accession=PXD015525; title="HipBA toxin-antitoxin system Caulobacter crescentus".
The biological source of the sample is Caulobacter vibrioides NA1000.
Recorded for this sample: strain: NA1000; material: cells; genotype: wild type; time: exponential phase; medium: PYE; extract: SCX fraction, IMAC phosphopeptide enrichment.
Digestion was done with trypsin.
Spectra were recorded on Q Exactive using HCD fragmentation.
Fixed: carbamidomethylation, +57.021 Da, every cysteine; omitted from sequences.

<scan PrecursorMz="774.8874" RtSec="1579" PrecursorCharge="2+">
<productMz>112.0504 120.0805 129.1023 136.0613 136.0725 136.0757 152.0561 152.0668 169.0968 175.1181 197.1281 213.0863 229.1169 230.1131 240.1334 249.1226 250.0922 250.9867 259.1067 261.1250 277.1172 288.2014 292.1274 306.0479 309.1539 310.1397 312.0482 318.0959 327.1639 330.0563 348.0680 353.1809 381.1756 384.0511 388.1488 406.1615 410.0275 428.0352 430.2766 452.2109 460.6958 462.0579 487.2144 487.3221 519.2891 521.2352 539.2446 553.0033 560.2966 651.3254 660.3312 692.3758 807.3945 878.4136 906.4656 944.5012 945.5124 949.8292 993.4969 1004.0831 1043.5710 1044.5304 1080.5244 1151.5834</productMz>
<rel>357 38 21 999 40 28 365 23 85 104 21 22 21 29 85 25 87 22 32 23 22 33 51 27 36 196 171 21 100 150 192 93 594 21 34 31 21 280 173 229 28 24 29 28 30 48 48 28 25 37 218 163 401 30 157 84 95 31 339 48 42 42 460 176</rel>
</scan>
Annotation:
175.1181,y(1)
288.2014,y(2)
430.2766,y(4)
692.3758,y(6)
807.3945,y(7)
906.4656,y(8)
993.4969,y(9)
1080.5244,y(10)
660.3312,y(13)++
230.1131,b(2)
327.1639,b(3)
651.3254,y(13)-H2O++
213.0863,b(2)-NH3
309.1539,b(3)-H2O
310.1397,b(3)-NH3
381.1756,b(4)-NH3
452.2109,b(5)-NH3
539.2446,b(6)-NH3
169.0968,int PA
240.1334,int PAA
120.0805,immonium F
ID: QTPAASSVDFDAALR
Match probability: 99%
Chemical formula: C66H105N19O24; Precursor error: +1.5 ppm; Intensity explained: 47%; Source protein: AraC-family transcriptional regulator (CCNA_01857, A0A0H3CAH0); Protein positions: 31-45; Species: Caulobacter vibrioides; Order taken from the database: Q1-T2, F10-D11